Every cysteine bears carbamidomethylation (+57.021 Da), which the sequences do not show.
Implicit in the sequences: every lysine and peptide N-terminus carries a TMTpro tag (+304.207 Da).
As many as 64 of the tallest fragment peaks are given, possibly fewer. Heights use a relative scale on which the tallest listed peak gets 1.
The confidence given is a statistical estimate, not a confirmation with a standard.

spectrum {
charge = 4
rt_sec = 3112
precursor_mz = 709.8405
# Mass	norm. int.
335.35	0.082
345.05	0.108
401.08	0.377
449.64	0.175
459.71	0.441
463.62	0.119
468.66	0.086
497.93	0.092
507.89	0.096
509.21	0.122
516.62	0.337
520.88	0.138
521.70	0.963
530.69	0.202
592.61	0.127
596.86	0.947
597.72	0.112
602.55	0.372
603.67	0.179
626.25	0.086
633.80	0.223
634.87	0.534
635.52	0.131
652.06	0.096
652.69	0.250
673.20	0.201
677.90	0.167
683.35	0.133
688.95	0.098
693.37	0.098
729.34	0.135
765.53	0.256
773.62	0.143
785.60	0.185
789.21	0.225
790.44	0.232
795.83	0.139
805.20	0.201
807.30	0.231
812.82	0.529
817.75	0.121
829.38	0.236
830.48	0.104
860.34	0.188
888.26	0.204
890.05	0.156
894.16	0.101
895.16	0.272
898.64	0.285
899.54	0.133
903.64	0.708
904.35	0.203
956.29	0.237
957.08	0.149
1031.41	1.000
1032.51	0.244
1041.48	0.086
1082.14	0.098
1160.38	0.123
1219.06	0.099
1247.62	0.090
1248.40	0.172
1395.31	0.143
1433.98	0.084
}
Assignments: y3 +PER at 401.08 | y6 +EFQ at 805.20 | y8 +PE at 1031.41 | y8^2 at 516.62 | y9 +E at 1160.38 | y10 +S at 1247.62 | y14^2 at 898.64 | y15^2 +D at 956.29 | y16^3 +H at 683.35 | y19^3 +ALH at 790.44 | b4 at 789.21 | b5^2 +H at 463.62 | b6 +D at 1041.48 | b6^2 at 521.70 | b8^2 +PQ at 633.80 | b10^2 +HW at 795.83 | b10^3 at 530.69 | b12^2 +SE at 903.64 | b12^3 at 602.55 | b13^3 +P at 634.87 | b17^3 at 812.82 | b19^3 +PE at 888.26 | y8 M+1 at 1032.51
Best match: YALHHDPQHWSEPEEFQPER [0.99]
Modified residues: only the fixed ones
Error: +0.1 ppm
Share of listed intensity explained: 52%
Bonds covered: 12 of 19
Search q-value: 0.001
From protein: Cytochrome P450 3A11 (Cyp3a11, Q64459)
Location: 400-419
Precursor neutral mass: 2835.333 Da

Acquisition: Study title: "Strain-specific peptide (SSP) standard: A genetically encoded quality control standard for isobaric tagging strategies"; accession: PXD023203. The analysed material came from Mus musculus. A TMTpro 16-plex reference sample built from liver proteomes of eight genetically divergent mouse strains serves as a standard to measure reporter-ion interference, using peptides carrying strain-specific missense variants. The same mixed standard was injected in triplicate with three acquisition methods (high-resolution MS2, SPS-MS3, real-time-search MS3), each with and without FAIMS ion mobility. Digestion: trypsin. Instrument used: Orbitrap Eclipse. Fragmentation used: CID. Low-resolution MS/MS; allow 0.5 m/z on fragment masses.